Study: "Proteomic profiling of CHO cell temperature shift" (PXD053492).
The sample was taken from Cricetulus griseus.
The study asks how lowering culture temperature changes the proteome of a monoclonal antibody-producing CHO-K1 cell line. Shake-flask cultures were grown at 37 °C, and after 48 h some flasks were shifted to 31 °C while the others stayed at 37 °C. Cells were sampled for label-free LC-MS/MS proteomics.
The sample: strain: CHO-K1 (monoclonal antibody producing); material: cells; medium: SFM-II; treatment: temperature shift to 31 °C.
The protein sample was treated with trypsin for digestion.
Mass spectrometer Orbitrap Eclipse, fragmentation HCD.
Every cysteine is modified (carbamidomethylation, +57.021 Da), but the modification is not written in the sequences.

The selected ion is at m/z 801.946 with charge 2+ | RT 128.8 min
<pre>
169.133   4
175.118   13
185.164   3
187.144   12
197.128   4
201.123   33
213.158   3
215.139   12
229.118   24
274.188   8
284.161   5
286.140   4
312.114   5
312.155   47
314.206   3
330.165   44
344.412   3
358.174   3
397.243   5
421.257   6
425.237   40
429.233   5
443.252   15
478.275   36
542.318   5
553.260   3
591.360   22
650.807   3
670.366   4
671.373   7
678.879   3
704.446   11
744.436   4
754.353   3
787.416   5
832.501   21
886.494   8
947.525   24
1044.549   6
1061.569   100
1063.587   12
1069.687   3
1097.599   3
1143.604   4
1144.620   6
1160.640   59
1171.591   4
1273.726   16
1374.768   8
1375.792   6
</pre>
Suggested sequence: DLTLVNDQLLGFVR
Confidence: almost certain
Modified residues: none; Formula: C72H119N19O22; Cleavages seen: 13 of 13; Order taken from the database: none
Fragment matches:
175.118	y1
185.164	int. LV-CO
187.144	int. LT-CO
197.128	int. LT-H2O
201.123	a2
213.158	int. LV
215.139	int. LT
229.118	b2
274.188	y2
312.155	b3-H2O
314.206	int. TLV
330.165	b3
421.257	y3
425.237	b4-H2O
443.252	b4
478.275	y4
542.318	b5
591.360	y5
678.879	y12-H2O²⁺
704.446	y6
744.436	y13²⁺
754.353	b7-NH3
832.501	y7
947.525	y8
1044.549	y9-NH3
1061.569	y9
1143.604	y10-NH3
1160.640	y10
1273.726	y11
1374.768	y12